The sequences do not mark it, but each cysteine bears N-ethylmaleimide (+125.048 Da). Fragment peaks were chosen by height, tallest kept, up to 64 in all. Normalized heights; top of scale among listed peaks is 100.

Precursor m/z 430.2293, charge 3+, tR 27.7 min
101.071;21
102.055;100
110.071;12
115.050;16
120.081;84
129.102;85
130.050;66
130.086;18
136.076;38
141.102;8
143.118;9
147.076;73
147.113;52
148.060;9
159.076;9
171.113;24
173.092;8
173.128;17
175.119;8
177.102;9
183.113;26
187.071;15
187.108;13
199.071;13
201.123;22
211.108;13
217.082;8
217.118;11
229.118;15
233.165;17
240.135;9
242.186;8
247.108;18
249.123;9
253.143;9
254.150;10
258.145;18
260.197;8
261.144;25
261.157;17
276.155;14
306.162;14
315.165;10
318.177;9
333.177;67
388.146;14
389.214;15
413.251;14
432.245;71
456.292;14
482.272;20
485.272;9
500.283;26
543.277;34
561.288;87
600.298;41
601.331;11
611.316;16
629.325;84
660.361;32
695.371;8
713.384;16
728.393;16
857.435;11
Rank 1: KIGGGSEVEVGEK - very strong, 99%
Modified residues: none
Chemical formula: C54H93N15O21
Theoretical neutral mass: 1287.6670 Da
Explained intensity: 51%
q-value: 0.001
Observed mass: 1287.666 Da
Cleavage: one end was not made by the enzyme
Peak labels:
  102.055 immonium E
  129.102 y1-H2O
  130.086 y1-NH3
  141.102 b3-H2O^2+
  147.113 y1
  242.186 b2
  258.145 y2-H2O
  276.155 y2
  306.162 b7-H2O^2+
  315.165 b7^2+
  333.177 y3
  413.251 b5
  432.245 y4
  482.272 b6-H2O
  500.283 b6
  543.277 y5-H2O
  561.288 y5
  601.331 a7
  611.316 b7-H2O
  629.325 b7
  660.361 y6
  728.393 b8
  857.435 b9

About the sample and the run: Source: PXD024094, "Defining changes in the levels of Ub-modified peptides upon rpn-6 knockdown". Sample source (organism): Caenorhabditis elegans. Sample details: material: whole worms; genotype: wild type; time: day 5 of adulthood; extract: diGly (K-ε-GG) peptide enrichment; treatment: vector RNAi (control). Digestion protease: trypsin. The fragmentation method was HCD, and the measurements were made on Q Exactive HF.